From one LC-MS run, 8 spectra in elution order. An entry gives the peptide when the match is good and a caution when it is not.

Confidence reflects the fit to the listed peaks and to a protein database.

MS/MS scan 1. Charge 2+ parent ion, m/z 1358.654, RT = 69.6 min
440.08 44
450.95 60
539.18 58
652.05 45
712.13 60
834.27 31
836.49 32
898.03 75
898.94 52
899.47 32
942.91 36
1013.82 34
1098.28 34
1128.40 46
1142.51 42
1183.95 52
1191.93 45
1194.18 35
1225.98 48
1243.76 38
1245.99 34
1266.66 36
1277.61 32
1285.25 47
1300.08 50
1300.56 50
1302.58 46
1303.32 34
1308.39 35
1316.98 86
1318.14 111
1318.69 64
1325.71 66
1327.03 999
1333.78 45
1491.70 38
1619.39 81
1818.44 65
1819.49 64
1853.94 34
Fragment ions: 450.95 (y1), 712.13 (y3), 539.18 (b2), 1300.56 (b10), 652.05 (b3), 440.08 (a1), 1098.28 (b8), 899.47 (a6)
Proposed peptide: [+304.2071]-YAISTSGNSDSSNGGDSVNM[+15.9949]K[+304.2071] via the M+1 peak (prob. 0.80); alternatively anything else (prob. 0.20)
Observed mass: 2715.293 Da (M+1 peak)

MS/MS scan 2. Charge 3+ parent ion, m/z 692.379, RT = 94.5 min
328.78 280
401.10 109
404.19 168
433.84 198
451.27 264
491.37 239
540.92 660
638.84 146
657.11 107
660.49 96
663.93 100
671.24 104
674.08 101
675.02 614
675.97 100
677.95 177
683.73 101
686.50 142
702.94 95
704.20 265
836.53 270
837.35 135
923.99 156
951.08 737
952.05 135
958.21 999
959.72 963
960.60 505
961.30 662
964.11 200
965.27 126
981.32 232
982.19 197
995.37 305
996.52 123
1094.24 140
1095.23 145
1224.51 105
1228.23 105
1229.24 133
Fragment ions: 951.08 (b15++), 540.92 (y9++), 995.37 (b7), 328.78 (y5++), 836.53 (y15++), 704.20 (b5), 491.37 (y8++), 981.32 (y8), 404.19 (b1), 1094.24 (b8), 996.52 (b7 iso1), 401.10 (y3)
Proposed peptide: [+304.2071]-VGGAN[+0.9840]YQVPVEVRPER (prob. 0.55); alternatively [+304.2071]-VGGANYQ[+0.9840]VPVEVRPER (prob. 0.15); alternatively anything else (prob. 0.30)
Localization is not certain.
Observed mass: 2074.115 Da

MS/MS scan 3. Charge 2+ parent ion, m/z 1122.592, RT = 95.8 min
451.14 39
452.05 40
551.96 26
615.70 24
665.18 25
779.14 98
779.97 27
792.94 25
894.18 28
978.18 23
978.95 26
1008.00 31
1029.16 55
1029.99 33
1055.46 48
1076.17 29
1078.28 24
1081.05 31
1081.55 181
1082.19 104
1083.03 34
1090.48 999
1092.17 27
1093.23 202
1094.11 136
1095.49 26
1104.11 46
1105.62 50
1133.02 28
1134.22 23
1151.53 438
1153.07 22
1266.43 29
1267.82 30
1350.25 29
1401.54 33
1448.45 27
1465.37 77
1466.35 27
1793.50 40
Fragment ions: 1151.53 (y8), 1093.23 (b7), 1094.11 (b7 iso1), 779.14 (y4), 1465.37 (b11), 452.05 (b1), 1793.50 (b14), 451.14 (y1), 1266.43 (y9), 1350.25 (b10), 894.18 (y5), 1448.45 (b11-NH3), 779.97 (y4 iso1), 1466.35 (b11 iso1), 551.96 (y2), 665.18 (y3), 978.18 (b6)
Proposed peptide: [+304.2071]-M[+15.9949]LNNANN[+0.9840]GSIDNLTK[+304.2071] (prob. 0.95)
Modified residues: a TMTpro tag on the N-terminus, oxidation on M1, deamidation on N7 and a TMTpro tag on K15 | Observed mass: 2243.169 Da

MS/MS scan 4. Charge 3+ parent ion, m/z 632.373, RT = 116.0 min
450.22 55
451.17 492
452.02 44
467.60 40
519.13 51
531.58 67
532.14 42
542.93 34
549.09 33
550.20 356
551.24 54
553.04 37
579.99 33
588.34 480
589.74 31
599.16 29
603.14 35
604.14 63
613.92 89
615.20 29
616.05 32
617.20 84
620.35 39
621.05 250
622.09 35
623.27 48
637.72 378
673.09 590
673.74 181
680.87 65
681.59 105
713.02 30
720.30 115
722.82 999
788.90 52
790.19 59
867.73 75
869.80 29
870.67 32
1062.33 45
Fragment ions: 722.82 (b11++), 673.09 (b10++), 451.17 (y1), 588.34 (b8++), 637.72 (b9++), 550.20 (y2), 621.05 (y3), 720.30 (y4), 531.58 (b7++), 551.24 (y2 iso1), 519.13 (b2), 1062.33 (b7), 452.02 (y1 iso1), 467.60 (b6++), 622.09 (y3 iso1)
Proposed peptide: [+304.2071]-ITENN[+0.9840]GQLVAVK[+304.2071] (prob. 0.80); alternatively [+304.2071]-ITEN[+0.9840]NGQLVAVK[+304.2071] (prob. 0.15)
Localization is not certain.
Observed mass: 1894.097 Da

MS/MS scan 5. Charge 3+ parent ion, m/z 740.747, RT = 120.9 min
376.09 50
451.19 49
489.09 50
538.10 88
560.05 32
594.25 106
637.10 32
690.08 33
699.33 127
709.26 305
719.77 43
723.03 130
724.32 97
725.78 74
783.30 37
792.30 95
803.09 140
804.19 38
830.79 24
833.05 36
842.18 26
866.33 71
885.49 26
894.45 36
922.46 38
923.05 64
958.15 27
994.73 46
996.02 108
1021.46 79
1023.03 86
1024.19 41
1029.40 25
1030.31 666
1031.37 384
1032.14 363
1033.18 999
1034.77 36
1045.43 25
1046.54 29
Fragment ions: -
Proposed peptide: unidentified
Observed mass: 2219.219 Da

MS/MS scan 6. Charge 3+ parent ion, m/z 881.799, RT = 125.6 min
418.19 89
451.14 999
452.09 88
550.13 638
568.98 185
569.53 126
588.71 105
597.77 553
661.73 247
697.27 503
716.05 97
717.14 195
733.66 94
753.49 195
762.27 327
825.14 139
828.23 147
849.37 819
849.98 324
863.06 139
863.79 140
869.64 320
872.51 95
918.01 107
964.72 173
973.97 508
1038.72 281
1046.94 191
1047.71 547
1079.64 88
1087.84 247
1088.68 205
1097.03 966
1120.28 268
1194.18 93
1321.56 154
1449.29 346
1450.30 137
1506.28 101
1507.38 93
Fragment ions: 451.14 (y1), 1097.03 (b19++), 550.13 (y2), 597.77 (y8++), 1047.71 (b18++), 973.97 (b17++), 697.27 (y3), 1449.29 (b12), 762.27 (y12++), 1120.28 (b8), 661.73 (y9++ or b11++), 1087.84 (b19-H2O++), 717.14 (b4), 964.72 (b17-H2O++), 1321.56 (b11), 863.06 (y14++), 825.14 (y4), 1450.30 (b12 iso1), 716.05 (b12-H2O++), 733.66 (y11++), 418.19 (b1), 452.09 (y1 iso1)
Proposed peptide: [+304.2071]-LEGLSN[+0.9840]NSGGSQGPTNQFVK[+304.2071] (prob. 0.50); alternatively [+304.2071]-LEGLSNN[+0.9840]SGGSQGPTNQFVK[+304.2071] (prob. 0.40)
Localization is not certain.
Observed mass: 2642.375 Da

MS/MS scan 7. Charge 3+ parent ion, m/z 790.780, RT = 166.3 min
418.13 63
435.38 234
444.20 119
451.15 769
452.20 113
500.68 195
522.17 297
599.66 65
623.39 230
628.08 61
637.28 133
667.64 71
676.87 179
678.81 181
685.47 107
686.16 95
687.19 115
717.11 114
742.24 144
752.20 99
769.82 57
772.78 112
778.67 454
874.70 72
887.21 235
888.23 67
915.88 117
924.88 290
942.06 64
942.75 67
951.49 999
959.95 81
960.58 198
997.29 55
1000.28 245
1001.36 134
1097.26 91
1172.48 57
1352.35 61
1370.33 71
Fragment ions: 951.49 (b16-H2O++), 451.15 (y1), 522.17 (y2), 924.88 (b15++), 1000.28 (b7), 887.21 (b6), 623.39 (y3), 960.58 (b16++), 500.68 (b7++), 678.81 (b11-H2O++), 742.24 (y11++), 1001.36 (b7 iso1), 637.28 (b10++), 444.20 (b6++), 915.88 (b15-H2O++), 687.19 (b4), 452.20 (y1 iso1), 685.47 (y10++), 752.20 (y4), 1097.26 (y7), 874.70 (b14++), 1370.33 (y10), 888.23 (b6 iso1), 599.66 (y8++), 418.13 (b1), 1352.35 (y10-H2O), 1172.48 (b9)
Proposed peptide: [+304.2071]-IGVLTVLN[+0.9840]GTTDEETAK[+304.2071] (prob. 0.95)
Modified residues: a TMTpro tag on the N-terminus, deamidation on N8 and a TMTpro tag on K17 | Observed mass: 2369.318 Da

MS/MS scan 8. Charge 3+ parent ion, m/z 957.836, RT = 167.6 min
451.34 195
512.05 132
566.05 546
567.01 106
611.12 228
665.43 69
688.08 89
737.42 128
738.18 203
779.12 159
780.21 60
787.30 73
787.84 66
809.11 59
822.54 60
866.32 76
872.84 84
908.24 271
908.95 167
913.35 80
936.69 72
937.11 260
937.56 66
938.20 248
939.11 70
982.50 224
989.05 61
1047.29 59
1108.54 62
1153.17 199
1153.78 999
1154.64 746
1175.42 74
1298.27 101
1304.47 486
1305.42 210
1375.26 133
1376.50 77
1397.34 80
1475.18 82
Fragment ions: 1153.78 (b17++), 566.05 (y2), 908.24 (y5), 937.11 (b5), 982.50 (b14++), 738.18 (b10++), 451.34 (y1), 908.95 (b13-H2O++), 779.12 (y4), 1375.26 (b9), 1298.27 (y8), 688.08 (b9++), 1397.34 (y9), 787.30 (b11++), 780.21 (y4 iso1), 809.11 (b4), 1047.29 (b15++)
Proposed peptide: [+304.2071]-VM[+31.9898]ELQPDLIVVM[+15.9949]NEENVDK[+304.2071] (prob. 0.85); alternatively anything else (prob. 0.15)
Modified residues: a TMTpro tag on the N-terminus, dioxidation on M2, oxidation on M12 and a TMTpro tag on K19 | Observed mass: 2870.486 Da

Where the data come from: The sample was taken from Bacillus phage SPO1. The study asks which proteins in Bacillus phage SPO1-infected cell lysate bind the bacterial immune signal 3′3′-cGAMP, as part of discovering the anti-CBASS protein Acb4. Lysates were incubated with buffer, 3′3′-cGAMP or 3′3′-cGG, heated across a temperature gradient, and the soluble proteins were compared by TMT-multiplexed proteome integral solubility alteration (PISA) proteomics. Sample conditions: material: phage-infected cell lysate; extract: soluble protein after heat treatment (PISA); multiplexed conditions: buffer control, 3′3′-cGAMP 200 µM, 3′3′-cGG 200 µM; heat gradient 48–58 °C. The peptides result from digestion with trypsin. The mass spectrometer used was Orbitrap Eclipse, with CID as the fragmentation method. Fragment m/z values are accurate only to about 0.5.